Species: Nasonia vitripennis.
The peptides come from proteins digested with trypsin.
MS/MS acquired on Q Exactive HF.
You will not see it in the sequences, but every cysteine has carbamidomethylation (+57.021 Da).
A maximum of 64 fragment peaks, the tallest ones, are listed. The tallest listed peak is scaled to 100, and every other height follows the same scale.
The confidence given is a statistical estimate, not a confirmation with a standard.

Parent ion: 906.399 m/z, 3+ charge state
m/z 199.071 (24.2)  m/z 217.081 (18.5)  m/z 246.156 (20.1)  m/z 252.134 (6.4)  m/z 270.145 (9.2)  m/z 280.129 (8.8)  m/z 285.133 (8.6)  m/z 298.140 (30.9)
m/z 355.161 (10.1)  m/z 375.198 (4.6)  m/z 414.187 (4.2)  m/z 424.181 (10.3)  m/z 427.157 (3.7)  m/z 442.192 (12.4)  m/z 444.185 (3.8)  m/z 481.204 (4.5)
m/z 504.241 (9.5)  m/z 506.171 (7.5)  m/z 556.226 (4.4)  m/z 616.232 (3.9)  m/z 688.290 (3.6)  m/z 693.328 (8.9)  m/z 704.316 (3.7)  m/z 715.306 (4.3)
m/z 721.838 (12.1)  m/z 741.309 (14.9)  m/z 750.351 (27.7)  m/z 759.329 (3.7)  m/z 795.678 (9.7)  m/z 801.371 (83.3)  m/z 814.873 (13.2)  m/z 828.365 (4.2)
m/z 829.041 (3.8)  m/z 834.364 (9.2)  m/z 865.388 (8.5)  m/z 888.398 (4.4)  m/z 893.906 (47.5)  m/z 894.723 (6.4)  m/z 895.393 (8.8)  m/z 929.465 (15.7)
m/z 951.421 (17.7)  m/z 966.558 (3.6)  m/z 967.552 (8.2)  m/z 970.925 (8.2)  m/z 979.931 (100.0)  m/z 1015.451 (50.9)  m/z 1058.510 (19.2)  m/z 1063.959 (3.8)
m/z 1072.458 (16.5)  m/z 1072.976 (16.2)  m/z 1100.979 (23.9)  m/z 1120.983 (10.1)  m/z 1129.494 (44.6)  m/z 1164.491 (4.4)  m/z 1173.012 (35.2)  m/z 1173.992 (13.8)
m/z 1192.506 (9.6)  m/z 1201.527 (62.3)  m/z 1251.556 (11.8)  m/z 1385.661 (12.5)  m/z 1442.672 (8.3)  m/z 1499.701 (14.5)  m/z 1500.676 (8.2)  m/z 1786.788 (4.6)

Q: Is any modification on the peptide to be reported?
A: No, there is none to report.

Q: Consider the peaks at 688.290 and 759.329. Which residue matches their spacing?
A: Here the gap is 71.039, a match for alanine (A) with its residue mass of 71.037.

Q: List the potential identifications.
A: ESVGSGGNAGDGTEGGPTEEKPAEEEAR - 99%

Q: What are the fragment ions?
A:
- 979.931: y19(2+)
- 801.371: y7
- 1201.527: y25(2+)
- 1015.451: y20(2+)
- 893.906: y17(2+)
- 1129.494: y23(2+)
- 1173.012: y24(2+)
- 298.140: b3-H2O
- 750.351: y14(2+)
- 199.071: b2-H2O
- 1100.979: y22(2+)
- 246.156: y2
- 1058.510: y9
- 217.081: b2
- 951.421: y18(2+)
- 1072.458: y21(2+)
- 929.465: y8
- 741.309: b9-H2O
- 1499.701: y14
- 814.873: y15(2+)
- 1385.661: y12
- 442.192: b5-H2O
- 721.838: y13(2+)
- 355.161: b4-H2O
- 1120.983: y23-NH3(2+)
- 1192.506: y25-H2O(2+)
- 504.241: y4
- 693.328: y12(2+)
- 865.388: y16(2+)
- 1442.672: y13
- 970.925: y19-H2O(2+)
- 375.198: y3
- 1786.788: y17
- 556.226: int PAEEE
- 1164.491: y24-NH3(2+)
- 1063.959: y21-NH3(2+)
- 704.316: y6
- 759.329: b9
- 688.290: b8

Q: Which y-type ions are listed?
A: y2, y3, y4, y6, y7, y8, y9, y12, y13, y14, y15, y16, y17, y18, y19, y20, y21, y22, y23, y24 and y25.